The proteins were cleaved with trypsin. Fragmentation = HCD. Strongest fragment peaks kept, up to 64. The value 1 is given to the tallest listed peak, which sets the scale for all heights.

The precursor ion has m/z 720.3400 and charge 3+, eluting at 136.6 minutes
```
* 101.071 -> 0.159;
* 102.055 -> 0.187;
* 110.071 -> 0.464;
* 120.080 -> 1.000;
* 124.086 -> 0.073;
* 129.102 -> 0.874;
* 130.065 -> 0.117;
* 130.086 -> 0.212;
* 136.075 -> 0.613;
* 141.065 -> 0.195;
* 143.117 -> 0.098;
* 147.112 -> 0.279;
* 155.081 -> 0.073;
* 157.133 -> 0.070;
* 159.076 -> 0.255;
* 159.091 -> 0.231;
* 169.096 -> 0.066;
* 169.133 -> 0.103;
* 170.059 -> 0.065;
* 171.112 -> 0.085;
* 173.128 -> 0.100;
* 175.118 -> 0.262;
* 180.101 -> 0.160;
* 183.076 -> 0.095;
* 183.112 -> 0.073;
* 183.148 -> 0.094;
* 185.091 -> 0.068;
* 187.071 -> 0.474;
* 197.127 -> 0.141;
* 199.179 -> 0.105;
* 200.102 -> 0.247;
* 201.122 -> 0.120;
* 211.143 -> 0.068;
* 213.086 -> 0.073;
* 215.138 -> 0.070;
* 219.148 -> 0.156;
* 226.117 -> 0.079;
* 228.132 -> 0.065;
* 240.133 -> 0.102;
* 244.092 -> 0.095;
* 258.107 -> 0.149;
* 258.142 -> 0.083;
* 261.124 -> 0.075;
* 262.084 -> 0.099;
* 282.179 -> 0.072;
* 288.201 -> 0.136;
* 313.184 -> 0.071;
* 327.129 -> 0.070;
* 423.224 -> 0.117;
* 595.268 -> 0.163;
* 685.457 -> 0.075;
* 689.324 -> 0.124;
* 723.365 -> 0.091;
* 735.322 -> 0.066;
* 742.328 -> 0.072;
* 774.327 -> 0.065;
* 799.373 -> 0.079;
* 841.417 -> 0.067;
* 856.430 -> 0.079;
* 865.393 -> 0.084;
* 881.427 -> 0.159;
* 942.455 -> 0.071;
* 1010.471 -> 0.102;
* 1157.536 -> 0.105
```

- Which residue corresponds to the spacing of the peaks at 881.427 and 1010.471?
  The gap comes to 129.044. The residue that fits is glutamate (E), residue mass 129.043.

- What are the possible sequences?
  GEAQLLM[Oxidation]NEFESAKGDFEK (99%)

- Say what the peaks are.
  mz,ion
101.071,Imm-Q
102.055,Imm-E
120.080,Imm-F
129.102,y1-H2O
130.086,y1-NH3
147.112,y1
159.076,a2
187.071,b2
258.107,b3
258.142,y2-H2O
313.184,int(AQL)
423.224,y3
595.268,y5
723.365,y6
742.328,b7-NH3
774.327,y13²⁺
881.427,y8
942.455,y16-H2O²⁺
1010.471,y9
1157.536,y10

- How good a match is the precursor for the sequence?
  The theoretical m/z is 720.3369, which gives an error of +4.3 ppm.

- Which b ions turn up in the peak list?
  b2 and b3.